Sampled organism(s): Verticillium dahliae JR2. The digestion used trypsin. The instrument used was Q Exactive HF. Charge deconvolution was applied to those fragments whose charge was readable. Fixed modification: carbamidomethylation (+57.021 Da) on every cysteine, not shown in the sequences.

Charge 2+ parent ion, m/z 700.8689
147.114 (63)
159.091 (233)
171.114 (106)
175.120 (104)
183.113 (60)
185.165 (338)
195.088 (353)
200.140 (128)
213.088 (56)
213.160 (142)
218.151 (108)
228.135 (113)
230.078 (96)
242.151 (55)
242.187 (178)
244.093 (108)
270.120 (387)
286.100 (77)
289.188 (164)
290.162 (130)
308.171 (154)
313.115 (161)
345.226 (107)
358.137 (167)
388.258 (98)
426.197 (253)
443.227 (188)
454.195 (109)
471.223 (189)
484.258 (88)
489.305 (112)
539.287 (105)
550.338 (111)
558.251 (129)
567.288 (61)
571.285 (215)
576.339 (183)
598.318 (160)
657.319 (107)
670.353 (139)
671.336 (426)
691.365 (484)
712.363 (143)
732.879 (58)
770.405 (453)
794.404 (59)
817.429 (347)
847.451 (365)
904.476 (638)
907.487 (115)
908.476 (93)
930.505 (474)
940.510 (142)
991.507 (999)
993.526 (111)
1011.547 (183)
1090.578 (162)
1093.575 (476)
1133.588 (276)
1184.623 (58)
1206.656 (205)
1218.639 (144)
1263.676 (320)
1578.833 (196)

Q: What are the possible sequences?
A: HGIWLEDLYVR (firm)

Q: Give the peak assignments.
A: y1 = 175.120, y4 = 550.338, y6 = 794.404, y7 = 907.487, y8 = 1093.575, y9 = 1206.656, y10 = 1263.676, b2 = 195.088, b3 = 308.171, b3-18 = 290.162, immonium W = 159.091

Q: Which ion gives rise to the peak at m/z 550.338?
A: m/z 550.338 is identified as y4, representing the last 4 residues (LYVR), charge 1+.

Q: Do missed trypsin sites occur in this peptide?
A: No, none.